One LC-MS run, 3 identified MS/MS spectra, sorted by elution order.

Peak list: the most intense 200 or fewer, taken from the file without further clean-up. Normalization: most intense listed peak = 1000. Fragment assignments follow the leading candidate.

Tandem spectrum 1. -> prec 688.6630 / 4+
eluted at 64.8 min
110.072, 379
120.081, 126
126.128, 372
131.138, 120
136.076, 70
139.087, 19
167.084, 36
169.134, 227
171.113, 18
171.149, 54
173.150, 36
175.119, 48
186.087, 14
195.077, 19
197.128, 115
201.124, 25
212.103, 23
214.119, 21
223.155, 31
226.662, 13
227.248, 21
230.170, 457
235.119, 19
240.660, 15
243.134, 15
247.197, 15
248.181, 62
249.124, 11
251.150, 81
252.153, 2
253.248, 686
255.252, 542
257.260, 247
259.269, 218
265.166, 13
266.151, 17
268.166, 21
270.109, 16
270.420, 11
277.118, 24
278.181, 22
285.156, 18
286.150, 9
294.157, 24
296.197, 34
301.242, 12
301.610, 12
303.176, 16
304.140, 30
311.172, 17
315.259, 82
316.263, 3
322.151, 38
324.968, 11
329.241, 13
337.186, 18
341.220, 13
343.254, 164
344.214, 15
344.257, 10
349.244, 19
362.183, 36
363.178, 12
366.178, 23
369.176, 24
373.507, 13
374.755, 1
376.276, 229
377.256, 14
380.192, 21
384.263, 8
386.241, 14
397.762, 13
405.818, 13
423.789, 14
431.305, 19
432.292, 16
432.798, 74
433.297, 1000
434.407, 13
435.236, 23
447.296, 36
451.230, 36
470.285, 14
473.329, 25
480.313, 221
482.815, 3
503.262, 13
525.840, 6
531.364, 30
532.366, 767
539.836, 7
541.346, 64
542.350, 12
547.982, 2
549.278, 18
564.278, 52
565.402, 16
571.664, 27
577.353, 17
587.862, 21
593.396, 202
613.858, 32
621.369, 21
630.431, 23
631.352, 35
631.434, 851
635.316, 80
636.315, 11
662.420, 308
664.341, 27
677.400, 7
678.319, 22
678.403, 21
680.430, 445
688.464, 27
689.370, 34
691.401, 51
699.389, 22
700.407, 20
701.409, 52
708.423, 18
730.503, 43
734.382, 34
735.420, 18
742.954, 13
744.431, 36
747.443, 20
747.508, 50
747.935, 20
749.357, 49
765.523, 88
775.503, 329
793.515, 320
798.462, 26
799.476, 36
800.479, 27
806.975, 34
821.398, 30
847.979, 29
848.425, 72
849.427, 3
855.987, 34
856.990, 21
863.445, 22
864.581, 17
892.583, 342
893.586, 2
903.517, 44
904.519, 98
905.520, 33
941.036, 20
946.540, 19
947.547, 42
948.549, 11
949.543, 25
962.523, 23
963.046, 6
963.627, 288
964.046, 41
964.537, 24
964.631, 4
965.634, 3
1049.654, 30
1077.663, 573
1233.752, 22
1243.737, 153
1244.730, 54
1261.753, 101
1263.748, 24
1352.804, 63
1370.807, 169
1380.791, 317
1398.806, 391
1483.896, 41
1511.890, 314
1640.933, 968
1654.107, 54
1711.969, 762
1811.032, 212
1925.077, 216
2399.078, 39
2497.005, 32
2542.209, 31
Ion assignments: 376.276 = y1 +K[TMT6plex], 433.297 = y2 +G, 532.366 = y3 +V, 631.434 = y4 +V, 730.503 = y5 +V, 691.401 = y18+++, 343.254 = b1 +[TMT6plex]-I, 480.313 = b2 +H, 240.660 = b2++, 593.396 = b3 +L, 680.430 = b4 +S, 793.515 = b5 +L, 892.583 = b6 +V, 963.627 = b7 +A, 1077.663 = b8 +N, 587.862 = b9++ +P, 1261.753 = b10 +S, 1398.806 = b11 +H, 1511.890 = b12 +L, 1640.933 = b13 +E, 1711.969 = b14 +A, 1811.032 = b15 +V, 1925.077 = b16 +N, 963.046 = b16++, 662.420 = b4-H2O, 775.503 = b5-H2O, 1243.737 = b10-H2O, 1380.791 = b11-H2O, 747.443 = b12-H2O++, 747.935 = b12-NH3++, 847.979 = b14-NH3++, 315.259 = a1, 565.402 = a3, 765.523 = a5, 1233.752 = a10, 1370.807 = a11, 1483.896 = a12, 169.134 = PV-CO internal, 171.113 = VA internal, 186.087 = AN internal, 197.128 = PV internal, 201.124 = LS internal, 212.103 = NP internal, 214.119 = VN internal, 223.155 = HL-CO internal, 243.134 = LE internal, 251.150 = HL internal, 285.156 = VAN internal, 296.197 = PVV internal, 304.140 = PSH-H2O internal, 311.172 = VNP internal, 322.151 = PSH internal, 362.183 = HLE-H2O internal, 380.192 = HLE internal, 435.236 = PSHL internal, 451.230 = HLEA internal, 564.278 = PSHLE internal, 635.316 = PSHLEA internal, 110.072 = imm H, 230.170 = intact tag, 126.128 = tag reporter, 131.138 = tag reporter, 252.153 = HL internal isotope, 316.263 = a1 isotope, 344.257 = b1 isotope, 636.315 = PSHLEA internal isotope, 893.586 = b6 isotope, 964.631 = b7 isotope, 965.634 = b7 2nd isotope, 1244.730 = b10-H2O isotope
Sequences that fit:
- [TMT6plex]-IHLSLVANPSHLEAVNPVVVGK[TMT6plex], 99%

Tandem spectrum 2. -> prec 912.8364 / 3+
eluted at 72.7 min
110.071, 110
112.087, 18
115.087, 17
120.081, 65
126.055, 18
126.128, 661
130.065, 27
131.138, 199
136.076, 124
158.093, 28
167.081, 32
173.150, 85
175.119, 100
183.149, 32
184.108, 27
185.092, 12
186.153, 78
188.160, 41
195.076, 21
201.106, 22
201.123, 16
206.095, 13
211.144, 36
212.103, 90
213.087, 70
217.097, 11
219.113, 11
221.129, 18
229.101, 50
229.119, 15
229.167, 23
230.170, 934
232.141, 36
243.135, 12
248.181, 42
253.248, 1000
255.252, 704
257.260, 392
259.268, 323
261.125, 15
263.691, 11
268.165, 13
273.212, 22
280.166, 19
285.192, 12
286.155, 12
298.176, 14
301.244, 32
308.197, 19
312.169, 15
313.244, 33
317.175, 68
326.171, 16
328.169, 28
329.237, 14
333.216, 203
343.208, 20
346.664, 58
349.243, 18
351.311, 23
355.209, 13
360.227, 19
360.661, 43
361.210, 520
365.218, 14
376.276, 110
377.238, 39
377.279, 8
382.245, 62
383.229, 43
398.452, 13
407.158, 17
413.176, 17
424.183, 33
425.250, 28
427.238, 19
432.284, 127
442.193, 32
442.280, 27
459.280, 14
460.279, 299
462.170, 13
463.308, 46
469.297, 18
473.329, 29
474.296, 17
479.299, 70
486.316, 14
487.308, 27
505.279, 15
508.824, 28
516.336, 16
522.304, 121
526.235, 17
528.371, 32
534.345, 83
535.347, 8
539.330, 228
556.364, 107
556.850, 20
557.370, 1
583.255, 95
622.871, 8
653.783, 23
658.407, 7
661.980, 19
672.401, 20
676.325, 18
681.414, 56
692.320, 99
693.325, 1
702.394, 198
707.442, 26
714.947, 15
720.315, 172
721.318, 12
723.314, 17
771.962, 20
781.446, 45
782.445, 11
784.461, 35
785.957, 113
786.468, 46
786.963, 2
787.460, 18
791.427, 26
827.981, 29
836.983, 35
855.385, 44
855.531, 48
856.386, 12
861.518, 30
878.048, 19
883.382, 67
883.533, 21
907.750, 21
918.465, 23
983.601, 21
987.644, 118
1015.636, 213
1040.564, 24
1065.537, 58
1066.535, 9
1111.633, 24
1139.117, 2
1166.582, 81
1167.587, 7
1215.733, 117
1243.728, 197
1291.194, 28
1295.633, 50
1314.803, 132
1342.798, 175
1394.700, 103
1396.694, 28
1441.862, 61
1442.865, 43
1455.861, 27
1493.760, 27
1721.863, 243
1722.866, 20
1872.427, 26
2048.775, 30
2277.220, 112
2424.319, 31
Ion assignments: 175.119 = y1 +R, 232.141 = y2 +G, 442.280 = y4 +PL, 539.330 = y5 +P, 702.394 = y6 +Y, 918.465 = y8 +SE, 1065.537 = y9 +F, 1166.582 = y10 +T, 1295.633 = y11 +E, 1394.700 = y12 +V, 1493.760 = y13 +V, 1721.863 = y15 +PM, 2277.220 = y18 +PTK[TMT6plex], 1139.117 = y18++, 361.210 = b1 +[TMT6plex]-M, 460.279 = b2 +V, 1015.636 = b5 +PTK[TMT6plex], 556.850 = b6++ +P, 1243.728 = b7 +M, 1342.798 = b8 +V, 1441.862 = b9 +V, 785.957 = b10++ +E, 158.093 = y1-NH3, 425.250 = y4-NH3, 522.304 = y5-NH3, 333.216 = a1, 432.284 = a2, 987.644 = a5, 1215.733 = a7, 1314.803 = a8, 268.165 = PLG internal, 280.166 = VPT-H2O internal, 298.176 = VPT internal, 308.197 = PPL internal, 328.169 = PMV internal, 365.218 = PPLG internal, 427.238 = PMVV internal, 556.364 = PTK[TMT6plex] internal, 784.461 = PTK[TMT6plex]PM internal, 883.533 = PTK[TMT6plex]PMV internal, 112.087 = imm R-NH3, 120.081 = imm F, 136.076 = imm Y, 230.170 = intact tag, 126.128 = tag reporter, 131.138 = tag reporter, 557.370 = PTK[TMT6plex] internal isotope, 1066.535 = y9 isotope, 1167.587 = y10 isotope, 1442.865 = b9 isotope, 1722.866 = y15 isotope
Sequences that fit:
- [TMT6plex]-MVPTK[TMT6plex]PMVVETFSEYPPLGR, 99%

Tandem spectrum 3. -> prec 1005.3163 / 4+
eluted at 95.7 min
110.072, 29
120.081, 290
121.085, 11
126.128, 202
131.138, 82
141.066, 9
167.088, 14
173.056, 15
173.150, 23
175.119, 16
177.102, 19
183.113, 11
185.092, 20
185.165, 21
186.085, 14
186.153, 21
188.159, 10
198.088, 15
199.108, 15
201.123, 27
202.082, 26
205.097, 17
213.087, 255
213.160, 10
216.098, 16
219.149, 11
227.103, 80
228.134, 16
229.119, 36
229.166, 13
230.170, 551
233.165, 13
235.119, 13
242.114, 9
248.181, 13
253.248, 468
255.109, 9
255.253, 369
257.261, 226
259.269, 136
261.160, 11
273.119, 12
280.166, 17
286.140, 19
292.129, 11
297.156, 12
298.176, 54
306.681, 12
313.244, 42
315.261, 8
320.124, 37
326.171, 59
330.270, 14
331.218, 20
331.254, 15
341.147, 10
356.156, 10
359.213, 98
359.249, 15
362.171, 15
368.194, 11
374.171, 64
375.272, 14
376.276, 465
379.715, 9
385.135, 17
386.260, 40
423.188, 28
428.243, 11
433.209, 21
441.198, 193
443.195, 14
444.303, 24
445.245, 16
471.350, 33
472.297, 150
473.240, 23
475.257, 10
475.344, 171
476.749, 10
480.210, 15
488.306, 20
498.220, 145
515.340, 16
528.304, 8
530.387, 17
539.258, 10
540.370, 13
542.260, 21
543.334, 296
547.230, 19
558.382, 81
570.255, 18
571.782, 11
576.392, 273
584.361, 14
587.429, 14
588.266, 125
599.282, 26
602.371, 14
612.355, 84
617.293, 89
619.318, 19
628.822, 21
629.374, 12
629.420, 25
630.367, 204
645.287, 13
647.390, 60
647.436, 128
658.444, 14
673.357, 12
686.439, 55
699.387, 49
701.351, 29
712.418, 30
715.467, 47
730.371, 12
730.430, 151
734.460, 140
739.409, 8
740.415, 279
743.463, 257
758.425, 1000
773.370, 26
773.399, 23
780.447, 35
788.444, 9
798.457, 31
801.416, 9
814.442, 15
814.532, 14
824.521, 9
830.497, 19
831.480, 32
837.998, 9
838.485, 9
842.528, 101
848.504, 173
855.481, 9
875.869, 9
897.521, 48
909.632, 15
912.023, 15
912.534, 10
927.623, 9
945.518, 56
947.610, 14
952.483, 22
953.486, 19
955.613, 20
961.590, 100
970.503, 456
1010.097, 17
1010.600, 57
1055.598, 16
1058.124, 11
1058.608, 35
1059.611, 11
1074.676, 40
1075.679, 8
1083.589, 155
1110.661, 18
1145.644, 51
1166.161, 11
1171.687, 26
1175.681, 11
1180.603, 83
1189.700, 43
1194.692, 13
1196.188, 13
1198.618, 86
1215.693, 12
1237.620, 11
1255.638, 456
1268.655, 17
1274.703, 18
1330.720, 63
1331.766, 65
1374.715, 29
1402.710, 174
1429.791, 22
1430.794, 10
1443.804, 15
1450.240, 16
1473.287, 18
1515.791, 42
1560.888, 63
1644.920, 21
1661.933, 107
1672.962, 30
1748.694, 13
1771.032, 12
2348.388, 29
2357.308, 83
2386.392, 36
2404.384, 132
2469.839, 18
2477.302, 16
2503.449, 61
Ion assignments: 376.276 = y1 +K[TMT6plex], 475.344 = y2 +V, 576.392 = y3 +T, 734.460 = y5 +SA, 848.504 = y6 +N, 961.590 = y7 +I, 1074.676 = y8 +I, 1189.700 = y9 +D, 1661.933 = y13, 1010.097 = y14++ +K[TMT6plex], 2404.384 = y19, 2503.449 = y20 +V, 359.213 = b1 +[TMT6plex]-E, 472.297 = b2 +L, 543.334 = b3 +A, 630.367 = b4 +S, 758.425 = b5 +Q, 855.481 = b6 +P, 970.503 = b7 +D, 1083.589 = b8 +I, 1198.618 = b9 +D, 1255.638 = b10 +G, 1402.710 = b11 +F, 1515.791 = b12 +L, 2357.308 = b19, 359.249 = y1-NH3, 558.382 = y3-H2O, 629.420 = y4-H2O, 830.497 = y6-H2O, 1171.687 = y9-H2O, 1644.920 = y13-NH3, 1058.124 = y15-NH3++, 2386.392 = y19-H2O, 612.355 = b4-H2O, 740.415 = b5-H2O, 1180.603 = b9-H2O, 1237.620 = b10-H2O, 331.218 = a1, 444.303 = a2, 515.340 = a3, 602.371 = a4, 730.430 = a5, 1055.598 = a8, 1374.715 = a11, 173.056 = DG internal, 177.102 = GF-CO internal, 183.113 = SL-H2O internal, 185.092 = PD-CO internal, 185.165 = LV-CO internal, 186.085 = GGA internal, 198.088 = SQ-H2O internal, 199.108 = PE-CO internal, 201.123 = SL internal, 202.082 = NS internal, 205.097 = GF internal, 213.087 = PD internal, 213.160 = LV internal, 216.098 = SQ internal, 227.103 = PE internal, 228.134 = IN internal, 229.119 = DI internal, 233.165 = FL-CO internal, 255.109 = NSA-H2O internal, 261.160 = FL internal, 273.119 = NSA internal, 286.140 = IDG internal, 320.124 = DGF internal, 326.171 = PDI internal, 341.147 = QPD internal, 362.171 = FVD internal, 374.171 = PEF internal, 433.209 = IDGF internal, 441.198 = PDID internal, 471.350 = LK[TMT6plex] internal, 473.240 = PEFV internal, 475.257 = FVDI internal, 498.220 = PDIDG internal, 584.361 = K[TMT6plex]PE internal, 588.266 = PEFVD internal, 645.287 = PDIDGF internal, 701.351 = PEFVDI internal, 120.081 = imm F, 230.170 = intact tag, 126.128 = tag reporter, 131.138 = tag reporter, 121.085 = imm F isotope, 1075.679 = y8 isotope
Sequences that fit:
- [TMT6plex]-ELASQPDIDGFLVGGASLK[TMT6plex]PEFVDIINSATVK[TMT6plex], 99%

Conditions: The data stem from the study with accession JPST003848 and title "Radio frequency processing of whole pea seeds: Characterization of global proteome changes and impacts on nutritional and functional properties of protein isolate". Sampled organism(s): Lathyrus oleraceus subsp. oleraceus. Recorded for this sample: material: seed protein isolate. Proteins were proteolysed with trypsin. The peptides were measured on Q Exactive.